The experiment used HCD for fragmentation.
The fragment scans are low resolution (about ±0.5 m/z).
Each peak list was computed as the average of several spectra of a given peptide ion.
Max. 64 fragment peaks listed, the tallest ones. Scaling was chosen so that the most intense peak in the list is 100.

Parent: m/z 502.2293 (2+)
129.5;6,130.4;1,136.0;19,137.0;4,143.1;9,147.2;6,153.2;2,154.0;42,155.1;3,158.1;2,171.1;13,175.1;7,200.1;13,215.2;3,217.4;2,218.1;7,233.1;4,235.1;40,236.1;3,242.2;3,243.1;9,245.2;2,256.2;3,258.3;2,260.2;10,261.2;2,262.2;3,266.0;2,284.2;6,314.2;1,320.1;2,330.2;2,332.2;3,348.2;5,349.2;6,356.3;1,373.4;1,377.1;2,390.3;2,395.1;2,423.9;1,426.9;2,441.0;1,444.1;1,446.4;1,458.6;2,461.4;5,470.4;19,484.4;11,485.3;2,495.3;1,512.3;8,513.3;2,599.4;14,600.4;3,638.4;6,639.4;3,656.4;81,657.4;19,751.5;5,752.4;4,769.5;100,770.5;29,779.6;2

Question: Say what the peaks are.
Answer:
- imm. Y, 136.0
- y1-17, 158.1
- y1, 175.1
- b2, 235.1
- y2, 262.2
- b3-18, 330.2
- y3-17, 332.2
- b3, 348.2
- y3, 349.2
- y4, 512.3
- y4 M+1, 513.3
- y5, 599.4
- y5 M+1, 600.4
- y6-18, 638.4
- y6, 656.4
- y6 M+1, 657.4
- y7-18, 751.5
- y7, 769.5
- y7 M+1, 770.5

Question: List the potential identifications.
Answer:
1. SM[Oxidation]LGSYSSR (confidence 0.99)

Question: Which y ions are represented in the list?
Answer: y1, y2, y3, y4, y5, y6 and y7.

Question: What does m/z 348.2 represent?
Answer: The ion b3 gives the peak at m/z 348.2; it corresponds to the first 3 residues (SML), charge 1+.

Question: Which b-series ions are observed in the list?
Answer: b2 and b3.